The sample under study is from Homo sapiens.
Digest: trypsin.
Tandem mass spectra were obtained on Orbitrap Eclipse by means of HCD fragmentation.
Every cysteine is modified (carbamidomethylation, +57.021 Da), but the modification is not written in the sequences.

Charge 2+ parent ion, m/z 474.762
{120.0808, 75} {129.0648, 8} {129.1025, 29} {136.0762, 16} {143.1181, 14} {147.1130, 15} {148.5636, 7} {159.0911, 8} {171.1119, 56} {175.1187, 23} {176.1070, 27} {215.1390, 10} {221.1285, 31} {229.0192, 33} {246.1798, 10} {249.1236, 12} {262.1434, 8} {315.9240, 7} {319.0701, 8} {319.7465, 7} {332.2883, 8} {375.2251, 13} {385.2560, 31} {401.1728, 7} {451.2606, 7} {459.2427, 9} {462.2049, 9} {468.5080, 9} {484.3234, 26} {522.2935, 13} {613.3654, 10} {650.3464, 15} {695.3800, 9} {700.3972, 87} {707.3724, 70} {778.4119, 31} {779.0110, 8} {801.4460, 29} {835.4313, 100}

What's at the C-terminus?
That is lysine (K).

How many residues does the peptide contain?
10 amino acid residues.

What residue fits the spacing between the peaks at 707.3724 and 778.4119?
With a residue mass of 71.0371, alanine (A) matches the gap of 71.0395.

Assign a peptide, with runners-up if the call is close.
LGAGGAFEVK
Conf.: firm

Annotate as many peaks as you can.
y9 835.4313, immonium F 120.0808, y7 707.3724, b2 171.1119, y8 778.4119, y1-H2O 129.1025, y6 650.3464, y1 147.1130, a2 143.1181, y3 375.2251, y4 522.2935, y2 246.1798, int. GA 129.0648